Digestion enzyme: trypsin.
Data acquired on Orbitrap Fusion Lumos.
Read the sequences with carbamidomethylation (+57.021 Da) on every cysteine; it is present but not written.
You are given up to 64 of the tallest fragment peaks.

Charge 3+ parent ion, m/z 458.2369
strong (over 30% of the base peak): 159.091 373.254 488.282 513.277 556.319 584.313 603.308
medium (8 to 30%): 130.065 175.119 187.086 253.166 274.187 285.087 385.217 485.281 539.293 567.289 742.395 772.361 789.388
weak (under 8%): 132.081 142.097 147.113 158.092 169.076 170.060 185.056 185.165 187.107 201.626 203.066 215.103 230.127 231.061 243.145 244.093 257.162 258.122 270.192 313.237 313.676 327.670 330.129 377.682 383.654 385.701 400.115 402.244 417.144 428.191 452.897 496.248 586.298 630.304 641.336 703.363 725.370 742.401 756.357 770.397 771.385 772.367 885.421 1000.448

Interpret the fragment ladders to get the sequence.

Precursor m/z 458.2369 at 3+ works out to 1371.689 Da neutral mass.

Starting from water plus a proton (19.018), the y series reads from the C-terminus:
y1 175.119: +156.101 = R
y2 274.187: +99.068 = V
y3 373.254: +99.067 = V
y4 488.282: +115.028 = D
y5 603.308: +115.026 = D
y6 789.388: +186.080 = W
Interval from the last y ion to the full peptide (MH+): 583.31 = residues left unassigned

b ions, from the N-terminus, starting at a proton (1.007):
b2 270.192: +269.185 = a gap, perhaps L/I + R
b3 385.217: +115.025 = D
b4 513.277: +128.060 = Q
b5 584.313: +71.036 = A
b6 770.397: +186.084 = W
b7 885.421: +115.024 = D
b8 1000.448: +115.027 = D
Spacing between the final b ion and MH+ minus water: 354.24 = residues left unassigned

Putting the steps together: <gap 269.185>DQAWDDVVR. This is not a full sequence.

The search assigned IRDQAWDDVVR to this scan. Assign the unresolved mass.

269.185 Da is IR, whose residues add up to 269.185.
Calculated mass 1371.690 Da; observed 1371.689 Da.

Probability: 99%
Peaks accounted for: 175.119 y1, 274.187 y2, 373.254 y3, 488.282 y4, 603.308 y5, 789.388 y6, 630.304 y10²⁺, 270.192 b2, 385.217 b3, 513.277 b4, 584.313 b5, 770.397 b6, 385.701 b6²⁺, 885.421 b7, 1000.448 b8, 158.092 y1-NH3, 257.162 y2-NH3, 772.361 y6-NH3, 253.166 b2-NH3, 496.248 b4-NH3, 567.289 b5-NH3, 485.281 a4, 556.319 a5, 742.401 a6, 187.107 int DV-CO, 203.066 int DD-CO, 215.103 int DV, 230.127 int AW-CO, 231.061 int DD, 244.093 int DQ, 258.122 int AW, 330.129 int DDV, 159.091 imm. W